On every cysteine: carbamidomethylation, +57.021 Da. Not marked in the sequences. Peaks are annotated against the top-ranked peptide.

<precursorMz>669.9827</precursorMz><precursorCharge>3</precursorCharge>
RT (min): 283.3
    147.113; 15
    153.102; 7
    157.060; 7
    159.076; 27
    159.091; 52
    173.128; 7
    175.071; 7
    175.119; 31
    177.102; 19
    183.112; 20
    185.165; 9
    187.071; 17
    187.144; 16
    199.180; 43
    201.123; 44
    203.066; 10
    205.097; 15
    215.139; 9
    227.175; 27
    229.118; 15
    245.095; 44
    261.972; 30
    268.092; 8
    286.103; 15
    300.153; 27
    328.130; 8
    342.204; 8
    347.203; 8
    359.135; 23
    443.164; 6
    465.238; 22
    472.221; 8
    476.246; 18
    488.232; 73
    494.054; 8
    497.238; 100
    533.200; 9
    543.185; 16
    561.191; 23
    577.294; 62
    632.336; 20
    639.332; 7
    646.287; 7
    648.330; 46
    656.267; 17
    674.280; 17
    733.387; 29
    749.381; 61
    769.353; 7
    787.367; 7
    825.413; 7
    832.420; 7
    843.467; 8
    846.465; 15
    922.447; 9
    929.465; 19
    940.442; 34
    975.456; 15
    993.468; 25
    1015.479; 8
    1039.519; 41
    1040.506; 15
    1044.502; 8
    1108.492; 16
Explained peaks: 159.091 is imm. W, 175.071 is a2, 175.119 is y1, 199.180 is internal II-CO, 201.123 is internal ID-CO, 203.066 is b2, 227.175 is internal II, 229.118 is internal ID, 245.095 is internal PM(+15.99), 342.204 is internal IID, 347.203 is y3, 359.135 is internal N(+0.98)GW, 465.238 is y9-CH4SO++, 472.221 is internal N(+0.98)GWI, 476.246 is y4, 488.232 is y9-H2O++, 497.238 is y9++, 533.200 is a5, 543.185 is b5-H2O, 561.191 is b5, 577.294 is y5, 646.287 is a6, 648.330 is y6, 656.267 is b6-H2O, 674.280 is b6, 749.381 is y7, 769.353 is b7-H2O, 787.367 is b7, 832.420 is y8-CH4SO, 929.465 is y9-CH4SO, 975.456 is y9-H2O, 993.468 is y9, 1015.479 is b9, 1044.502 is y10-CH4SO, 1108.492 is y10
Best candidate: SDN(+0.98)GWIIIDPM(+15.99)TATETAR 95%
PTMs: deamidation on N3 and oxidation on M11
Molecular formula: C85H134N22O32S
Calculated mass: 2006.9255 Da
Mass error: +0.4 ppm
Bond coverage: 12 of 17
Observed mass: 2006.926 Da
Stretches of unproven order: S1-D2, N3-W5, P10-M11, T16-A17

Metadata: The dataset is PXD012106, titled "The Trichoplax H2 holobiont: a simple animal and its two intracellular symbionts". Species: Trichoplax sp. H2. The proteins had been digested by trypsin. Recorded with HCD fragmentation (instrument: Q Exactive).